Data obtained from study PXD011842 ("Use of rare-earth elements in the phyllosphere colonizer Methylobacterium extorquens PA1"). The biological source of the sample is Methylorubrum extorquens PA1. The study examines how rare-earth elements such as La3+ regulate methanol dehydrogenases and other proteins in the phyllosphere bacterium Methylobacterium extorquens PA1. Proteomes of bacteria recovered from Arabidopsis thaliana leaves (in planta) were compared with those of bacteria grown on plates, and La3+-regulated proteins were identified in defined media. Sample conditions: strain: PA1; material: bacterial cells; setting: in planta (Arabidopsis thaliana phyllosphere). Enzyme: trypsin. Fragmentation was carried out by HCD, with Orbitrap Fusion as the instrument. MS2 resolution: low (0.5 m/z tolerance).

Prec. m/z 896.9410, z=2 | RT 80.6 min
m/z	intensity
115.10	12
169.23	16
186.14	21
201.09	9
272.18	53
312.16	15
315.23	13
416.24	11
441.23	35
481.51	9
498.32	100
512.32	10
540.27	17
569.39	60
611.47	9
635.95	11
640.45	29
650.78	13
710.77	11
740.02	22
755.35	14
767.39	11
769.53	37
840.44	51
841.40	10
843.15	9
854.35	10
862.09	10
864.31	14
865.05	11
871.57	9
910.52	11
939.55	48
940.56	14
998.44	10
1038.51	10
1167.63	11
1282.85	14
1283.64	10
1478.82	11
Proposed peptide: [Carbamyl]-AAEPVDEVVAEAAPEPR
Match confidence: 0.85
PTMs: carbamylation on the N-terminus | Monoisotopic mass: 1791.8639 Da | Backbone bonds with an ion: 13 of 16 | Precursor neutral mass: 1791.867 Da | Residues the ladder does not order: P4-V5, P14-E15, P16-R17
Assignments: [(115.10, "b1"), (186.14, "b2"), (272.18, "y2"), (315.23, "b3"), (498.32, "y4"), (569.39, "y5"), (640.45, "y6"), (740.02, "y14++"), (755.35, "b7"), (769.53, "y7"), (840.44, "y8"), (841.40, "y8 isotope"), (854.35, "b8"), (939.55, "y9"), (940.56, "y9 isotope"), (1038.51, "y10"), (1167.63, "y11"), (1282.85, "y12"), (1478.82, "y14")]